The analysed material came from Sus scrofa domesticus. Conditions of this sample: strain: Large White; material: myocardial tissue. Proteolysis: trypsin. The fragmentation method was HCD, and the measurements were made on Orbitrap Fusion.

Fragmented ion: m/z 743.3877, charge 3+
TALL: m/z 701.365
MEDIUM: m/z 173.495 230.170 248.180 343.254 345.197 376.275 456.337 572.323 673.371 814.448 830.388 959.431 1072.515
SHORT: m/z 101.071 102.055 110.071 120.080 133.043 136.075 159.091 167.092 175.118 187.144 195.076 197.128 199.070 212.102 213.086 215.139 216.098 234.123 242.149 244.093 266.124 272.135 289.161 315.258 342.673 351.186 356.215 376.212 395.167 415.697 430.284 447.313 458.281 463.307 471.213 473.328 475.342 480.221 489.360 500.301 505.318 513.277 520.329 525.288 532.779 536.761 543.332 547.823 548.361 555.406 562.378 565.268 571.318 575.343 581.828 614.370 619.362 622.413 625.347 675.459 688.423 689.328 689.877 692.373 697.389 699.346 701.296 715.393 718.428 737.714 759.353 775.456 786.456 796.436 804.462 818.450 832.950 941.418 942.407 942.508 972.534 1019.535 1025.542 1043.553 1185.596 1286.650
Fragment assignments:
mz,ion
101.07,immonium Q
102.06,immonium E
110.07,immonium H
120.08,immonium F
175.12,y1
187.14,internal TL-CO
197.13,internal TL-H2O
215.14,internal TL
216.10,internal NE-CO
230.17,whole tag
242.15,internal LQ
244.09,internal NE
266.12,internal AH(+57.02)
272.14,y2-NH3
289.16,y2
345.20,b1
356.22,internal LIE
395.17,internal EAH(+57.02)
415.70,y6(2+)
430.28,a2
458.28,b2
471.21,y7-H2O(2+)
480.22,y7(2+)
536.76,y8(2+)
565.27,y4
572.32,b3
673.37,a4
699.35,y11-NH3(2+)
701.37,b4
737.71,p-NH3(3+)
759.35,y5
786.46,a5
796.44,b5-H2O
814.45,b5
830.39,y6
941.42,y7-H2O
942.41,y7-NH3
942.51,b6
959.43,y7
1025.54,b7-H2O
1043.55,b7
1072.52,y8
1185.60,y9
1286.65,y10
Best candidate: (+229.16)-DLNELQTLIEAH(+57.02)FENR (prob. 90%)
Mods: a TMT 6/10/11-plex tag on the N-terminus and carbamidomethylation on H12
Molecular formula: C94[13C]4H155N26[15N]O32
Mass error: -1.0 ppm
Matched intensity: 58%
Cleavages seen: 14 of 15
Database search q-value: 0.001
Residues whose order the peaks leave open: F13-E14